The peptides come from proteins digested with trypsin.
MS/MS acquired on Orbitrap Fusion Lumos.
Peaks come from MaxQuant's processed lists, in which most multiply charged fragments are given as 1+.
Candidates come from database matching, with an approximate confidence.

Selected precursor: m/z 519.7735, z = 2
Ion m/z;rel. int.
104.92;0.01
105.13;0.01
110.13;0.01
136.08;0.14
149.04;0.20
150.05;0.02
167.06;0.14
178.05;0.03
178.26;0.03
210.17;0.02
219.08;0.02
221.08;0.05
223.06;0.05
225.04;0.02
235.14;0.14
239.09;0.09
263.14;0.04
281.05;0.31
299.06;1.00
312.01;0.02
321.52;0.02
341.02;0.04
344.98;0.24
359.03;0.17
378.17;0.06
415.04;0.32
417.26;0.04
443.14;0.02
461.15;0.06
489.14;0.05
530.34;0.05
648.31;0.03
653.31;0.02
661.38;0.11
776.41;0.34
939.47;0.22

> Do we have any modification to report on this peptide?
Nope.

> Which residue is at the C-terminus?
Lysine, K.

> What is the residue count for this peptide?
8 amino acid residues.

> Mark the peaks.
417.26 (y3 +NRK), 530.34 (y4 +I), 661.38 (y5 +M), 776.41 (y6 +D), 939.47 (y7 +Y), 263.14 (b2 +VY), 378.17 (b3 +D), 235.14 (a2), 136.08 (Imm-Y)

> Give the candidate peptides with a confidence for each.
- VYDMINRK - high, 98%

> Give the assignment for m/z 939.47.
The peak at m/z 939.47 comes from y7, that is, the last 7 residues (YDMINRK), charge 1+.

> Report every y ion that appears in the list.
y3, y4, y5, y6 and y7.

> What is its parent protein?
Eukaryotic initiation factor 4A (eIF4A, Q02748), residues 159 to 166; the same sequence is also encoded elsewhere (other genes: 1).